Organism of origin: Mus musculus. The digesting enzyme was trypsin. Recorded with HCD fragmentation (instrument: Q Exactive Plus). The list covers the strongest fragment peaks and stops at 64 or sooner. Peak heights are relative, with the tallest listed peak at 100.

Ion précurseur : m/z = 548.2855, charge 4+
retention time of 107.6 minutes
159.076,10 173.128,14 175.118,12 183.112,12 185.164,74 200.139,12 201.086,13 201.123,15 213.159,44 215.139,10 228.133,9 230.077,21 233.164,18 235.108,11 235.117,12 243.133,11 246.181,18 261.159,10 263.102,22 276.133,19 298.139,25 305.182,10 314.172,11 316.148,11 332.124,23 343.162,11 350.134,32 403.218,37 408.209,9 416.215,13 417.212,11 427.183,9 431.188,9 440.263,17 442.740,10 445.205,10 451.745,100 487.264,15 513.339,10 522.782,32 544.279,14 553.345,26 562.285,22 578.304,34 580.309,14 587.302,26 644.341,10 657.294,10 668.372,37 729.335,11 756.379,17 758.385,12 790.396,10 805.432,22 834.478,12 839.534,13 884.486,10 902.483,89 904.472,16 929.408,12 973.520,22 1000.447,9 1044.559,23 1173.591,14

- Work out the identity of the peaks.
  246.181 [y2 +VK], 440.263 [y4 +GH], 553.345 [y5 +I], 668.372 [y6 +D], 805.432 [y7 +H], 403.218 [y7(2+)], 902.483 [y8 +P], 451.745 [y8(2+)], 973.520 [y9 +A], 487.264 [y9(2+)], 1044.559 [y10 +A], 522.782 [y10(2+)], 1173.591 [y11 +E], 587.302 [y11(2+)], 758.385 [y14(2+) +DNL], 213.159 [b2 +IV], 562.285 [b5 +FDS], 790.396 [b7 +ID], 442.740 [y8-H2O(2+)], 578.304 [y11-H2O(2+)], 544.279 [b5-H2O], 185.164 [a2], 173.128 [SI-CO internal], 183.112 [SI-H2O internal], 200.139 [NL-CO internal], 201.086 [EA internal], 201.123 [SI internal], 215.139 [LE-CO internal], 228.133 [NL internal], 230.077 [DN internal], 235.108 [FD-CO internal], 235.117 [PH internal], 243.133 [LE internal], 263.102 [FD internal], 298.139 [DSI-H2O internal], 314.172 [LEA internal], 316.148 [DSI internal], 332.124 [FDS-H2O internal], 343.162 [IDN internal], 350.134 [FDS internal]

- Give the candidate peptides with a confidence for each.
  IVFDSIDNLEAAPHDIGHVK (confident, 99%)

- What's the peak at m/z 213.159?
  It is b2 at m/z 213.159: the first 2 residues (IV), charge 1+.

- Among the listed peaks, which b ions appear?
  b2, b5 and b7.

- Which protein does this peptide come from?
  N-acetyl-D-glucosamine kinase (Nagk, Q9QZ08), residues 166 to 185.